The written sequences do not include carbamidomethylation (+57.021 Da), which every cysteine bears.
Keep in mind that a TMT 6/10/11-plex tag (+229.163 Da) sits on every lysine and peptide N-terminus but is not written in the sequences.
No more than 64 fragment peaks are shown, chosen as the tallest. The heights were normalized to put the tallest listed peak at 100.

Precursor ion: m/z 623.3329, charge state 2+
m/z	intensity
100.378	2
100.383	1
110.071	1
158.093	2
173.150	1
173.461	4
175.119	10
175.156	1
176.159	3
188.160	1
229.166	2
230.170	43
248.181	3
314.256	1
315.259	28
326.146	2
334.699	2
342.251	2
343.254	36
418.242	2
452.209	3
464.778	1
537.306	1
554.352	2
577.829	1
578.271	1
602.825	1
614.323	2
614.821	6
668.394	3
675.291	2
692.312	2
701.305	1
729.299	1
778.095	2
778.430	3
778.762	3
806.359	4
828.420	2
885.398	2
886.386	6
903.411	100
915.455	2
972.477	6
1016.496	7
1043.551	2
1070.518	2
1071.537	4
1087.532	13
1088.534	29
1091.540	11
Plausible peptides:
#1 IPNNCSGVR, very high
Molecular formula: C48[13C]4H89N16[15N]O16S; Monoisotopic mass: 1244.6498 Da; Intensity explained: 73%; Bond coverage: 8 of 8; Neutral mass: 1244.651 Da; Residues whose order the peaks leave open: none
Peaks accounted for: 158.093 [y1-NH3] | 175.119 [y1] | 230.170 [intact tag] | 315.259 [a1] | 326.146 [internal PNN] | 343.254 [b1] | 418.242 [y4] | 452.209 [y8^2] | 554.352 [b3] | 578.271 [y5] | 614.323 [parent-H2O^2] | 614.821 [parent-NH3^2] | 668.394 [b4] | 675.291 [y6-NH3] | 692.312 [y6] | 806.359 [y7] | 828.420 [b5] | 885.398 [y8-H2O] | 886.386 [y8-NH3] | 903.411 [y8] | 915.455 [b6] | 972.477 [b7] | 1043.551 [a8] | 1071.537 [b8]

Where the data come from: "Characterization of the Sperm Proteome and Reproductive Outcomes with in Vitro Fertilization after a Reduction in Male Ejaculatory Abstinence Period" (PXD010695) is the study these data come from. The sample was taken from Homo sapiens. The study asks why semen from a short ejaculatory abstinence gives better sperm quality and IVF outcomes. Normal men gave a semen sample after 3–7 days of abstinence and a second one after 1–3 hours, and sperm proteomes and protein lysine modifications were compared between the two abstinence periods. The enzyme used for digestion was trypsin. For these measurements the instrument was Orbitrap Fusion and fragmentation was done by HCD.